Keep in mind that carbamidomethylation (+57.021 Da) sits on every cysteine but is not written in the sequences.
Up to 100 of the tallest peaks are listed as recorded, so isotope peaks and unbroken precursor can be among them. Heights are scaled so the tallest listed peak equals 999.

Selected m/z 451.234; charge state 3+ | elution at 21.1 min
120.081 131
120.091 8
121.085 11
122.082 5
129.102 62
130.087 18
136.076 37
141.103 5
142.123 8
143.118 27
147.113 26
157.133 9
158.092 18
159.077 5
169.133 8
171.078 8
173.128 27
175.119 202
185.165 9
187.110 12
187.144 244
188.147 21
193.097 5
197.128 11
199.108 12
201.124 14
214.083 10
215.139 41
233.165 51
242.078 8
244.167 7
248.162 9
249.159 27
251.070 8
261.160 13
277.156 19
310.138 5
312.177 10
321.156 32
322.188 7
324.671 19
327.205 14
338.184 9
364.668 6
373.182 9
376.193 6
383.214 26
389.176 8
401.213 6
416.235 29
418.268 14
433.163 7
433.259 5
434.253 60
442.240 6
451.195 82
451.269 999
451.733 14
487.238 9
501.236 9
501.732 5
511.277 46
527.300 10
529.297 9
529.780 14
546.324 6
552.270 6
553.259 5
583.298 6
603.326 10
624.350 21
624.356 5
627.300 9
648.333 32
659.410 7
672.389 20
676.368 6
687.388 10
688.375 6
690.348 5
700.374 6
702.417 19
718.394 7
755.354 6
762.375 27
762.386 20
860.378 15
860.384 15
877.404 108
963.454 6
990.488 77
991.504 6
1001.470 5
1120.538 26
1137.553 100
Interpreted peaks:
  175.119 y1
  312.177 y2
  383.214 y3
  511.277 y4
  648.333 y5
  324.671 y5++
  762.375 y6
  877.404 y7
  990.488 y8
  1137.553 y9
  215.139 b2
  158.092 y1-NH3
  373.182 y6-NH3++
  860.378 y7-NH3
  487.238 y8-NH3++
  1120.538 y9-NH3
  197.128 b2-H2O
  187.144 a2
  233.165 internal LF-CO
  261.160 internal LF
  120.081 Imm-F
  121.085 Imm-F M+1
  188.147 a2 M+1
Match: TLFLDNHQAHR
Probability correct: 99%
Formula: C59H90N20O17
Backbone bonds with an ion: 9 of 10
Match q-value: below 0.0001
Neutral mass: 1350.680 Da
Order not shown by the fragments: T1-L2

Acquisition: Source species: Homo sapiens. Conditions of this sample: material: laser-microdissected glomeruli (FFPE kidney biopsy). Peptides were generated by digestion with trypsin.